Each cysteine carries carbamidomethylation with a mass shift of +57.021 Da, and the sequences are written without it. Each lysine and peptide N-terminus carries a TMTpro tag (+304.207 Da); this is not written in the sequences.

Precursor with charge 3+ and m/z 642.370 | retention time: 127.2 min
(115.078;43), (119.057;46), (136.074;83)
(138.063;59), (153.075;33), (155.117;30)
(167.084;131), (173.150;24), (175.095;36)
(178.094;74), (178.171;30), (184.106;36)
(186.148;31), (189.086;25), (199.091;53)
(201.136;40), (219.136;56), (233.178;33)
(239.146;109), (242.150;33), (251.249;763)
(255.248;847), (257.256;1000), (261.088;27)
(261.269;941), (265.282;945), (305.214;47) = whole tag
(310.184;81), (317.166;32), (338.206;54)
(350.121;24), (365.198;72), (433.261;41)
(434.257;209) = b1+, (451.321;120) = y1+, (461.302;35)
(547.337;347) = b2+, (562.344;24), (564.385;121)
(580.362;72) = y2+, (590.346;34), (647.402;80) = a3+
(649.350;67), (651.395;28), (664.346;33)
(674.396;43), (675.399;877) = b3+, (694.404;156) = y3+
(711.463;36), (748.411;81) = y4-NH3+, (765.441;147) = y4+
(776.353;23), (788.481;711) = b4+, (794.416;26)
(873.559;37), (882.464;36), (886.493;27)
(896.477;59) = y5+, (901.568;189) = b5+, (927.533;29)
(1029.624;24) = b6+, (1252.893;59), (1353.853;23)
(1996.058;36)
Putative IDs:
* EIQLLQMANEK | 99%
Molecular formula: C72[13C]14H147N17[15N]4O25S
Calculated monoisotopic mass: 1924.0949 Da
Intensity explained: 32%
Precursor neutral mass: 1924.088 Da
Residues the ladder does not order: none

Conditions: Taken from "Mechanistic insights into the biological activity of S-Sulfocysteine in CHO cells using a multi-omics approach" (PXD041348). Sample organism: Cricetulus griseus. The sample: run type: fraction series; strain: CHO-K1 GS; material: cells; extract: tryptic peptides, high pH reversed-phase fraction; fraction: fraction 3. Peptides were produced with trypsin as the protease. Instrument of acquisition: timsTOF Pro.